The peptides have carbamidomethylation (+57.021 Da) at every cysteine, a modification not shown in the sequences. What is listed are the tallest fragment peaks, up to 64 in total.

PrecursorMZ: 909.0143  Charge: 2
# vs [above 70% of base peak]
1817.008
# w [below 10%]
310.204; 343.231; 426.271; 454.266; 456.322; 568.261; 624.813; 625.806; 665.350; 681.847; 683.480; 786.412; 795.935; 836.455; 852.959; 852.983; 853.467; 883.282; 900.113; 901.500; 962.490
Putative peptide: LPSGVTQEGHEIILPVK
How sure: 0.90
PTMs: none | Elemental formula: C82H137N21O25 | Precursor error: +2.5 ppm | Bond coverage: 6 of 16 | Measured neutral mass: 1816.014 Da | Residues whose order the peaks leave open: L1-V5, T6-E11, V16-K17
Peak labels:
mz,ion
1817.01,prec
426.27,a5
454.27,b5
343.23,y3
568.26,b11++
456.32,y4
786.41,b15++
624.81,b12++
665.35,b7-H2O

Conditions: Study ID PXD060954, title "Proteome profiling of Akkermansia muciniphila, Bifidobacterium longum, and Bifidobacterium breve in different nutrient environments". The sample was taken from Akkermansia muciniphila ATCC BAA-835. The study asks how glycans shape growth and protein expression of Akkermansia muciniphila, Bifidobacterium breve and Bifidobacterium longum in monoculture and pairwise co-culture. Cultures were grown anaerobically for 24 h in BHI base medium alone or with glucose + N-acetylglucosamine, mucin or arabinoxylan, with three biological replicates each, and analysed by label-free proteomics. The sample: strain: ATCC BAA-835; treatment: monoculture; medium: BHI base medium; material: cell pellet; time: 24 h. The proteins had been digested by trypsin. Measured on timsTOF Pro.